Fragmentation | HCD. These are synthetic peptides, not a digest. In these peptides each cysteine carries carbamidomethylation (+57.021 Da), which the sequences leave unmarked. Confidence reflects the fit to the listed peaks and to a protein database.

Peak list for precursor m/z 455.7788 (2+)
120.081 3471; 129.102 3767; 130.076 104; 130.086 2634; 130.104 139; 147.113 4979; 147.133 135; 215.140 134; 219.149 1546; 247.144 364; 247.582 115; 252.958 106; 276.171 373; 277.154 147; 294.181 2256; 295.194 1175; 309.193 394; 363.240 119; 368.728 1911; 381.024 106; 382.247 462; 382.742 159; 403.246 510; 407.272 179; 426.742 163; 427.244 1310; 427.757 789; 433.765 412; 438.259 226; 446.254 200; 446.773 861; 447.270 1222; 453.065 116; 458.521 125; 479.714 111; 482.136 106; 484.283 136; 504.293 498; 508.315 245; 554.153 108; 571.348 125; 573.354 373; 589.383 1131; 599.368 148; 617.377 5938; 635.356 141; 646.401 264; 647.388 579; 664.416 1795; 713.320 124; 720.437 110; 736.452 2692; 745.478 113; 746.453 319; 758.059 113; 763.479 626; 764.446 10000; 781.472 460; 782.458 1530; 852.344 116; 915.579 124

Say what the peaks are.
y1+ 147.113
y2+ 294.181
y4+ 508.315
y5+ 664.416
y6+ 763.479
y6++ 382.247
b2+ 247.144
b3+ 403.246
b4+ 504.293
b5+ 617.377
b5++ 309.193
b6+ 764.446
y1-H2O+ 129.102
y1-NH3+ 130.086
y2-H2O+ 276.171
y2-NH3+ 277.154
y5-H2O+ 646.401
y5-NH3+ 647.388
y6-H2O+ 745.478
y6-NH3+ 746.453
b5-H2O+ 599.368
a2+ 219.149
a5+ 589.383
a6+ 736.452
parent-H2O++ 446.773
parent-NH3++ 447.270
int(TL) 215.140
Imm-F 120.081
y1-H2O+ iso1 130.104

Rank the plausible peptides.
FVRTLFK
Match confidence: 0.99
Also possible: none

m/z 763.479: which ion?
The m/z 763.479 peak is y6+, meaning the last 6 residues (VRTLFK), charge 1+.